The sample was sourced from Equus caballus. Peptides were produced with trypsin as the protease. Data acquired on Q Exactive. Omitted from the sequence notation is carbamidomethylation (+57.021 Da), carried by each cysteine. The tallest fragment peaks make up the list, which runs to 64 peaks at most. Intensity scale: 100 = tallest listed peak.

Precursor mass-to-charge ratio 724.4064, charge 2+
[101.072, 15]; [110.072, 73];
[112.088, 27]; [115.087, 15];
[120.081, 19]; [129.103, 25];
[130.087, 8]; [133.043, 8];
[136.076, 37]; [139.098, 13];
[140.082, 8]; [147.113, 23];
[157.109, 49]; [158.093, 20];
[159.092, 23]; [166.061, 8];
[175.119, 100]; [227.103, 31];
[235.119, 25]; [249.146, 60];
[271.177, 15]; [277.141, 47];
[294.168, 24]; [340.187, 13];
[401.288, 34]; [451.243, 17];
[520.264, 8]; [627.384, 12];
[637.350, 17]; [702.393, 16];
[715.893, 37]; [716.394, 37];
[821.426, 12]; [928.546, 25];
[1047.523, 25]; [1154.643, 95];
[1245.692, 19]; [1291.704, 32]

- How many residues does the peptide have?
  Peptide length = 12 residues.

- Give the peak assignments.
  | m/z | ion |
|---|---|
| 175.119 | y1+ |
| 401.288 | y3+ |
| 627.384 | y5+ |
| 928.546 | y8+ |
| 1154.643 | y10+ |
| 1291.704 | y11+ |
| 294.168 | b2+ |
| 520.264 | b4+ |
| 821.426 | b7+ |
| 1047.523 | b9+ |
| 637.350 | b11++ |
| 157.109 | y1-H2O+ |
| 158.093 | y1-NH3+ |
| 271.177 | y2-NH3+ |
| 277.141 | b2-NH3+ |
| 715.893 | prec-NH3++ |
| 227.103 | internal PE |
| 235.119 | internal HP |
| 340.187 | internal PEL |
| 110.072 | Imm-H |
| 112.088 | Imm-R-NH3 |
| 716.394 | prec-NH3++ iso1 |

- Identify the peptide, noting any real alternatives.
  RHPELSTPELLR (confidence 0.99)